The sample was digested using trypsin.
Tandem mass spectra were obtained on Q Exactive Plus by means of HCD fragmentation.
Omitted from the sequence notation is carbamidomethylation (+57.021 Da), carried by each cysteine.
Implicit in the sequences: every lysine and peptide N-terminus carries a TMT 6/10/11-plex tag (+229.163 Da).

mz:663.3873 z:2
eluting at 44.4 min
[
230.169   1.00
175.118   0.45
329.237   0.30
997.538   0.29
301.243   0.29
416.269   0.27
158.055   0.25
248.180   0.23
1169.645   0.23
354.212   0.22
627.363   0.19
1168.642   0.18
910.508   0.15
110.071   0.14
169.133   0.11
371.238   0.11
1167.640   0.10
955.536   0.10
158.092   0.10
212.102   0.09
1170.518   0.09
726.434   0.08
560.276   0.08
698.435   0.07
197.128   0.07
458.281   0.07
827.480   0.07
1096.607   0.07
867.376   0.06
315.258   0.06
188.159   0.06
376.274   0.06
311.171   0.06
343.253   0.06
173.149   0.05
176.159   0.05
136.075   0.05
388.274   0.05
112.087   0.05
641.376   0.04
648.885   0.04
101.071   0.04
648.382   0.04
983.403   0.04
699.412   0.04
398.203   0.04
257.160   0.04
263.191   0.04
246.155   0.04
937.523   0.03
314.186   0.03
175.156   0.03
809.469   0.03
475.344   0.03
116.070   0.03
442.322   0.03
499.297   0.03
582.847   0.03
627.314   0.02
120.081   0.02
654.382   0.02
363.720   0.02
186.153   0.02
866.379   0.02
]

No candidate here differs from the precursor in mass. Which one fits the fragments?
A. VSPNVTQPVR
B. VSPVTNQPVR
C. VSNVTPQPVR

Answer: A
Matching b and y ions: 12 for A, 9 for B and 9 for C.

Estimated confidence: firm
Matched peaks: 101.07 -> Q immonium; 112.09 -> R-NH3 immonium; 158.09 -> y1-NH3; 169.13 -> internal PV-CO; 175.12 -> y1; 197.13 -> internal PV; 212.10 -> internal PN; 230.17 -> whole tag; 257.16 -> y2-NH3; 301.24 -> a1; 311.17 -> internal PNV; 329.24 -> b1; 354.21 -> y3-NH3; 371.24 -> y3; 388.27 -> a2; 398.20 -> internal SPNV; 416.27 -> b2; 499.30 -> y4; 627.36 -> b4; 654.38 -> precursor-H2O^2; 698.44 -> a5; 699.41 -> y6; 726.43 -> b5; 809.47 -> b6-H2O; 827.48 -> b6; 910.51 -> y8; 937.52 -> b7-H2O; 955.54 -> b7; 997.54 -> y9